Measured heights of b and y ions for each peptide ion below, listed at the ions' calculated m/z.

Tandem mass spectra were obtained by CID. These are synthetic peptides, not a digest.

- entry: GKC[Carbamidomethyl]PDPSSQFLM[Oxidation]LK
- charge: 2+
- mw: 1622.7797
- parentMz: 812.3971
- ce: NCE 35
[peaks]
(260.197,13) [y2]
(346.154,258) [b3]
(407.232,48) [y3]
(415.179,8) [b8++]
(443.207,11) [b4]
(479.208,4) [b9++]
(520.316,38) [y4]
(533.784,14) [y9++]
(558.234,466) [b5]
(591.297,19) [y10++]
(609.285,25) [b11++]
(639.824,41) [y11++]
(655.287,7) [b6]
(667.385,65) [y5]
(682.802,33) [b12++]
(719.839,907) [y12++]
(739.344,82) [b13++]
(742.319,30) [b7]
(795.443,101) [y6]
(829.351,11) [b8]
(882.475,55) [y7]
(957.409,35) [b9]
(969.507,25) [y8]
(1066.560,999) [y9]
(1104.478,23) [b10]
(1181.587,33) [y10]
(1217.562,58) [b11]
(1278.640,729) [y11]
(1364.597,56) [b12]
(1438.671,74) [y12]
(1477.681,53) [b13]

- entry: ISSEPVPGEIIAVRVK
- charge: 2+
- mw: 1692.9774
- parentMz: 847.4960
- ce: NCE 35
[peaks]
(246.181,3) [y2]
(288.155,5) [b3]
(402.282,82) [y3]
(417.198,40) [b4]
(464.303,19) [y8++]
(501.351,46) [y4]
(514.251,18) [b5]
(541.340,163) [y10++]
(572.388,117) [y5]
(590.874,14) [y11++]
(613.319,112) [b6]
(639.401,218) [y12++]
(685.472,99) [y6]
(703.922,48) [y13++]
(710.372,119) [b7]
(724.909,21) [b14++]
(747.438,372) [y14++]
(767.393,12) [b8]
(774.443,31) [b15++]
(790.954,134) [y15++]
(798.556,85) [y7]
(896.436,38) [b9]
(927.599,27) [y8]
(984.620,315) [y9]
(1009.520,21) [b10]
(1081.673,999) [y10]
(1122.604,32) [b11]
(1180.741,41) [y11]
(1193.641,15) [b12]
(1277.794,299) [y12]
(1292.710,27) [b13]
(1406.837,6) [y13]
(1448.811,17) [b14]
(1493.869,12) [y14]
(1547.879,34) [b15]
(1580.901,1) [y15]

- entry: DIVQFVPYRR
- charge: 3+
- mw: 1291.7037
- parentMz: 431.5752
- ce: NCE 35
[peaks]
(166.114,1) [y2++]
(175.119,1) [y1]
(229.118,105) [b2]
(247.645,1) [y3++]
(296.172,15) [y4++]
(328.187,25) [b3]
(331.220,1) [y2]
(345.706,17) [y5++]
(419.240,49) [y6++]
(456.245,4) [b4]
(483.269,223) [y7++]
(494.283,1) [y3]
(532.804,999) [y8++]
(559.803,1) [b9++]
(589.346,2) [y9++]
(591.336,1) [y4]
(603.314,9) [b5]
(702.382,2) [b6]
(799.435,1) [b7]
(837.473,1) [y6]

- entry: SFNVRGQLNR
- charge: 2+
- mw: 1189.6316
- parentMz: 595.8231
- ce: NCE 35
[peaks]
(175.119,31) [y1]
(235.108,36) [b2]
(289.162,24) [y2]
(294.167,1) [y5++]
(302.664,1) [b5++]
(331.174,7) [b6++]
(349.151,42) [b3]
(372.217,10) [y6++]
(395.204,3) [b7++]
(402.246,37) [y3]
(421.751,47) [y7++]
(448.219,27) [b4]
(478.773,35) [y8++]
(508.767,3) [b9++]
(530.305,29) [y4]
(552.307,25) [y9++]
(587.326,999) [y5]
(604.320,83) [b5]
(661.342,17) [b6]
(743.427,5) [y6]
(789.400,70) [b7]
(842.495,3) [y7]
(902.484,85) [b8]
(956.538,3) [y8]
(1016.527,189) [b9]
(1103.607,1) [y9]

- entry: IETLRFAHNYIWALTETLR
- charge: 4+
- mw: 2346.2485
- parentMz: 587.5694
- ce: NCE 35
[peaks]
(175.119,19) [y1]
(195.129,2) [y3++]
(243.134,35) [b2]
(259.650,10) [y4++]
(288.203,29) [y2]
(307.187,3) [b5++]
(310.174,93) [y5++]
(323.515,5) [b8+++]
(344.182,7) [b3]
(366.716,75) [y6++]
(389.251,137) [y3]
(402.235,23) [y7++]
(415.884,26) [b10+++]
(416.240,26) [b7++]
(457.266,30) [b4]
(484.769,62) [b8++]
(495.274,41) [y8++]
(506.268,54) [y12+++]
(515.605,208) [b12+++]
(518.293,234) [y4]
(539.284,333) [b13+++]
(541.791,77) [b9++]
(576.979,298) [b14+++]
(578.970,999) [y14+++]
(610.661,379) [b15+++]
(613.367,20) [b5]
(619.341,327) [y5]
(623.322,134) [b10++]
(633.348,19) [y10++]
(653.676,45) [b16+++]
(668.699,38) [y16+++]
(679.864,212) [b11++]
(687.358,130) [b17+++]
(690.370,43) [y11++]
(702.381,49) [y17+++]
(725.053,28) [b18+++]
(732.425,104) [y6]
(745.395,24) [y18+++]
(758.899,41) [y12++]
(760.435,21) [b6]
(772.904,245) [b12++]
(794.418,28) [y13++]
(803.462,34) [y7]
(808.423,875) [b13++]
(831.472,53) [b7]
(864.965,294) [b14++]
(867.952,1) [y14++]
(915.489,24) [b15++]
(968.531,5) [b8]
(980.010,5) [b16++]
(989.541,8) [y8]
(1002.544,6) [y16++]
(1053.068,1) [y17++]
(1087.076,3) [b18++]
(1102.625,1) [y9]
(1117.589,4) [y18++]
(1245.637,1) [b10]